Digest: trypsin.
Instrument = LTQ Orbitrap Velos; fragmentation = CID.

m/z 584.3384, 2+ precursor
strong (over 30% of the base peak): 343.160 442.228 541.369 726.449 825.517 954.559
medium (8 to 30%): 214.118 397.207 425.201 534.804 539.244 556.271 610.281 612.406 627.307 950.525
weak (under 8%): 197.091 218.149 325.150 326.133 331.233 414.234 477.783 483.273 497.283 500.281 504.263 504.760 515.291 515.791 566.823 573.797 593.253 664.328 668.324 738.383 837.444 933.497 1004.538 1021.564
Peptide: VNEVNAPLLAK
Posterior probability: 70%
Competing matches: VNEVNAPILAK, probability 30%
These differ only by I and L, which have the same mass.
Fragment matches, assuming the first: y2 +AK (218.149), y3 +L (331.233), y5 +PL (541.369), y6 +A (612.406), y7 +N (726.449), y8 +V (825.517), y9 +E (954.559), y9^2 (477.783), y10^2 +N (534.804), b2 +VN (214.118), b3 +E (343.160), b4 +V (442.228), b5 +N (556.271), b6 +A (627.307), b8 +PL (837.444), b9 +L (950.525), b10 +A (1021.564), b2-17 (197.091), b3-18 (325.150), b3-17 (326.133), b4-17 (425.201), b5-17 (539.244), b6-17 (610.281), b9-17 (933.497), b10-17 (1004.538), a4 (414.234)